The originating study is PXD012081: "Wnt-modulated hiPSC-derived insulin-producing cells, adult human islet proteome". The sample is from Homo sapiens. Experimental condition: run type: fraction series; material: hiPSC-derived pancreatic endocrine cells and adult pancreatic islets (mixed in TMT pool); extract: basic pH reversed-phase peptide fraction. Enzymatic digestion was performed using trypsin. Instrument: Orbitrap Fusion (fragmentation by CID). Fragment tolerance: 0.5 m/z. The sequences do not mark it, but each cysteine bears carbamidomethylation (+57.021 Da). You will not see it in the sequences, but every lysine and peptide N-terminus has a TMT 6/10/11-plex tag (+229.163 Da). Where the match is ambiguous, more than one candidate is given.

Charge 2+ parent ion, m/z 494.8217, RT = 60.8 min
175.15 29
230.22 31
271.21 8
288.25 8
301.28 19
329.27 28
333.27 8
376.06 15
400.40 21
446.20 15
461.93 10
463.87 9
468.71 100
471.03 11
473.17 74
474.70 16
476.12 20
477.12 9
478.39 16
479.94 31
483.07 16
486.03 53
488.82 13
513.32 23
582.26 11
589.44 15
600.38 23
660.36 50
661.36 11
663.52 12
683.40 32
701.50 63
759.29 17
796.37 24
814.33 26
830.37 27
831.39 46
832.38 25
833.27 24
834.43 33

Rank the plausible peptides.
* VALSTLR - confident, 99%

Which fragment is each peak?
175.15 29 y1
230.22 31 ?
271.21 8 y2-NH3
288.25 8 y2
301.28 19 a1
329.27 28 b1
333.27 8 ?
376.06 15 ?
400.40 21 b2
446.20 15 ?
461.93 10 ?
463.87 9 ?
468.71 100 ?
471.03 11 ?
473.17 74 ?
474.70 16 ?
476.12 20 ?
477.12 9 ?
478.39 16 ?
479.94 31 ?
483.07 16 ?
486.03 53 parent-H2O^2+
488.82 13 ?
513.32 23 b3
582.26 11 ?
589.44 15 y5
600.38 23 b4
660.36 50 y6
661.36 11 y6 13C
663.52 12 ?
683.40 32 b5-H2O
701.50 63 b5
759.29 17 ?
796.37 24 ?
814.33 26 ?
830.37 27 ?
831.39 46 ?
832.38 25 ?
833.27 24 ?
834.43 33 ?